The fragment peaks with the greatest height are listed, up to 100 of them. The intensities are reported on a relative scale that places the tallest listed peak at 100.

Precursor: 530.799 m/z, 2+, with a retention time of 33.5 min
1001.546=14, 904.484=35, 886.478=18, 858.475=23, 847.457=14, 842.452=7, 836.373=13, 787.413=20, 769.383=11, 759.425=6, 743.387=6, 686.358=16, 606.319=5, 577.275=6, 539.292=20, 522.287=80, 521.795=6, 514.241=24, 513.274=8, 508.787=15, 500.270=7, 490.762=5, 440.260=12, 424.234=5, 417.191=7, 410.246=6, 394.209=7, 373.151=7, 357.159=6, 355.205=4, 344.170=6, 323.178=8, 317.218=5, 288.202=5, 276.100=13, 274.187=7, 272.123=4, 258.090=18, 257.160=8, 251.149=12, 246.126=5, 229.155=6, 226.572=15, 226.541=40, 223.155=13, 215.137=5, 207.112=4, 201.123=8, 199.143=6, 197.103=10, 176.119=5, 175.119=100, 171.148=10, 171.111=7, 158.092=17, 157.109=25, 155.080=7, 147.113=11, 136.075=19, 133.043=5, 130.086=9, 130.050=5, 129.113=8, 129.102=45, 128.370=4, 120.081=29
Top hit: RGPVEFTVR - firm, 99%
Modified residues: none
Matched intensity: 51%
Backbone bonds with an ion: 7 of 8
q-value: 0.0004
Protein's organism: Fervidobacterium changbaicum
Residues whose order the peaks leave open: P3-V4
Annotation:
120.081  imm F
129.113  a_1
155.080  int GP
157.109  y_1-H2O
158.092  y_1-NH3
175.119  y_1
197.103  b_2-NH3
201.123  int TV
257.160  y_2-NH3
274.187  y_2
394.209  b_7++
410.246  b_4
424.234  y_7++
521.795  p-H2O++
522.287  p-NH3++
539.292  b_5
686.358  b_6
787.413  b_7
847.457  y_7
858.475  a_8
886.478  b_8
904.484  y_8

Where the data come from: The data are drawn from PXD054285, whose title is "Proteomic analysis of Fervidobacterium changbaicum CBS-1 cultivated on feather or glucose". Organism(s): Fervidobacterium changbaicum. Sample details: strain: CBS-1; genome: CP026721. Digestion enzyme: trypsin. Note that the instrument was Orbitrap Exploris 480.